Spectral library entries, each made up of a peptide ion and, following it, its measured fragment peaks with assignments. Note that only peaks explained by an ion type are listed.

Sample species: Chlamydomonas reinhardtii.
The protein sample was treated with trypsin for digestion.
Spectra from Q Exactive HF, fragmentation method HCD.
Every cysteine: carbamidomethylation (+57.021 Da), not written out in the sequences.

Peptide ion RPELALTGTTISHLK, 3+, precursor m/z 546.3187
110.072 19 imm(H)
129.102 9 y1-H2O
130.086 11 y1-NH3
131.081 7 TG-CO internal
147.113 15 y1
157.134 23 LA-CO internal
159.076 8 TG internal
185.129 12 LA internal
225.098 11 SH internal
251.150 8 HL internal
260.197 11 y2
284.166 7 b5²⁺
338.182 15 ISH internal
382.226 14 b7-H2O²⁺
383.201 11 b3
391.232 13 b7²⁺
397.255 13 y3
419.743 6 b8²⁺
484.288 35 y4
496.288 27 b4
539.330 15 a5
567.325 100 b5
597.375 19 y5
652.415 23 a6
680.410 61 b6
698.422 26 y6
781.457 9 b7
799.466 11 y7
838.478 20 b8
856.488 21 y8
939.520 10 b9
957.536 13 y9
Probability: 0.99

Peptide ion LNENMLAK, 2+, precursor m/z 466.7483
104.054 13 imm(M)
129.102 67 y1-H2O
130.087 47 y1-NH3
147.113 78 y1
200.139 42 a2
211.108 50 b2-NH3
216.097 16 NE-CO internal
218.150 100 y2
228.134 66 b2
244.093 64 NE internal
246.091 16 NM internal
331.234 58 y3
357.123 17 ENM-H2O internal
358.135 29 NEN internal
359.175 18 NML internal
375.133 39 ENM internal
462.274 35 y4
576.317 36 y5
687.351 20 y6-H2O
705.359 68 y6
802.378 49 y7-NH3
819.404 100 y7
Probability: 0.99

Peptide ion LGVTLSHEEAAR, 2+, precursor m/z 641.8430
110.072 16 imm(H)
171.113 23 b2
175.119 36 y1
187.144 19 TL-CO internal
201.124 14 VT internal
215.139 15 TL internal
240.134 16 GVT-H2O internal
258.145 21 GVT internal
270.180 14 b3
317.193 22 y3
353.219 25 b4-H2O
356.673 17 y6²⁺
371.229 16 b4
400.189 32 y7²⁺
446.233 22 y4
456.728 13 y8²⁺
507.254 27 y9²⁺
575.278 33 y5
576.289 10 y11-H2O²⁺
585.302 19 y11²⁺
712.336 47 y6
799.369 100 y7
912.444 57 y8
1013.497 51 y9
Probability: 0.99